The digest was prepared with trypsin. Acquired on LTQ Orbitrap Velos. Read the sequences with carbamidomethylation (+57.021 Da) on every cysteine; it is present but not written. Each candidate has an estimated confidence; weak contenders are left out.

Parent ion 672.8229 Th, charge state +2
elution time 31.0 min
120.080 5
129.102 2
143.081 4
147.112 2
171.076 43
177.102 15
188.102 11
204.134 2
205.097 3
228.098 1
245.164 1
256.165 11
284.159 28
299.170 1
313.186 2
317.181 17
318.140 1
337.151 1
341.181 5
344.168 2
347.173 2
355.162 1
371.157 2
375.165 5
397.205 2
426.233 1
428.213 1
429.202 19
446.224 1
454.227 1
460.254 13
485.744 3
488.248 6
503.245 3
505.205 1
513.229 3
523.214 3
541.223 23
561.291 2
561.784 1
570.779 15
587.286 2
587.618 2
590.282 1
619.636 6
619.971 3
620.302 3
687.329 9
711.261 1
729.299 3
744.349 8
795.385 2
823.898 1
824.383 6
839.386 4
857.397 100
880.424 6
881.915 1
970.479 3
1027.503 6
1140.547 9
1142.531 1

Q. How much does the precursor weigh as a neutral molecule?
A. From (m/z − 1.00728) × 2 we get 1343.631 Da.

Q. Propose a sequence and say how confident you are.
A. GFP(+15.99)GLP(+15.99)GPSGEP(+15.99)GK 90%

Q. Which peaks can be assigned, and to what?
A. 147.112 -> y1 +K, 204.134 -> y2 +G, 317.181 -> y3 +P(+15.99), 446.224 -> y4 +E, 503.245 -> y5 +G, 687.329 -> y7 +PS, 344.168 -> y7 2+, 744.349 -> y8 +G, 857.397 -> y9 +P(+15.99), 429.202 -> y9 2+, 970.479 -> y10 +L, 485.744 -> y10 2+, 1027.503 -> y11 +G, 1140.547 -> y12 +P(+15.99), 570.779 -> y12 2+, 205.097 -> b2 +GF, 318.140 -> b3 +P(+15.99), 375.165 -> b4 +G, 488.248 -> b5 +L, 129.102 -> y1-H2O, 299.170 -> y3-H2O, 428.213 -> y4-H2O, 839.386 -> y9-H2O, 824.383 -> b9-H2O, 177.102 -> a2, 347.173 -> a4, 460.254 -> a5, 143.081 -> P(+15.99)G-CO internal, 171.076 -> P(+15.99)G internal, 284.159 -> P(+15.99)GL internal, 341.181 -> GLP(+15.99)G internal, 355.162 -> P(+15.99)GPS internal, 371.157 -> PSGE internal, 397.205 -> P(+15.99)GLP(+15.99) internal, 454.227 -> P(+15.99)GLP(+15.99)G internal, 541.223 -> P(+15.99)GPSGE internal, 120.080 -> Imm-F